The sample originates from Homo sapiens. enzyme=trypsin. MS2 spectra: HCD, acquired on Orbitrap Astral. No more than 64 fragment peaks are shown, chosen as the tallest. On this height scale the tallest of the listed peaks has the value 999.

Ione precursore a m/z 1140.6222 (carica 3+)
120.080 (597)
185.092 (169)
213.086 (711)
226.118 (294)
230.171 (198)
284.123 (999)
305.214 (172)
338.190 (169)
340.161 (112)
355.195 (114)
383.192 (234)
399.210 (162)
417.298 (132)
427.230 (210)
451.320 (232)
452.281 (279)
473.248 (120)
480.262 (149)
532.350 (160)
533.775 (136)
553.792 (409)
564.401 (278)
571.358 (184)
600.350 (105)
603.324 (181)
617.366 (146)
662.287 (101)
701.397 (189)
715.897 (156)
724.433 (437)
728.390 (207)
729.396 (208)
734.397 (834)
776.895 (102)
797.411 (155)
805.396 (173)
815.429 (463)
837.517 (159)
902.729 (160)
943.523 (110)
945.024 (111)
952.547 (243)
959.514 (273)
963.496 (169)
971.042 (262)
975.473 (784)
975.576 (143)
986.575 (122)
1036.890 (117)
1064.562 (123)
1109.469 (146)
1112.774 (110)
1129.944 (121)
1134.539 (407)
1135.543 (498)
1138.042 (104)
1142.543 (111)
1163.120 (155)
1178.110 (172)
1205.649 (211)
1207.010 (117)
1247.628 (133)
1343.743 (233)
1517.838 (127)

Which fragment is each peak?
[(120.08, "imm F"), (305.21, "whole tag"), (340.16, "int(TTH)"), (427.23, "int(LAQN)"), (451.32, "y1"), (532.35, "b2"), (564.40, "y2"), (715.90, "y9²⁺"), (724.43, "y3"), (734.40, "b4"), (837.52, "y4"), (952.55, "y5"), (959.51, "b6"), (1178.11, "b19²⁺"), (1205.65, "b8"), (1343.74, "y21²⁺"), (1517.84, "b11")]

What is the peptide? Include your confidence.
1. (tmtpro)-LNSDPQFVLAQNVGTTHDLLDIC(cam)LK(tmtpro): 99%

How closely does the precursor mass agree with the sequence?
Calc. m/z 1140.6211, error +0.9 ppm.

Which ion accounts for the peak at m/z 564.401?
You are looking at y2 at m/z 564.401, which corresponds to the last 2 residues (LK), charge 1+.

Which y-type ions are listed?
y1, y2, y3, y4, y5, y9 and y21.

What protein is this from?
Bleomycin hydrolase (BLMH, Q13867), residues 18 to 42.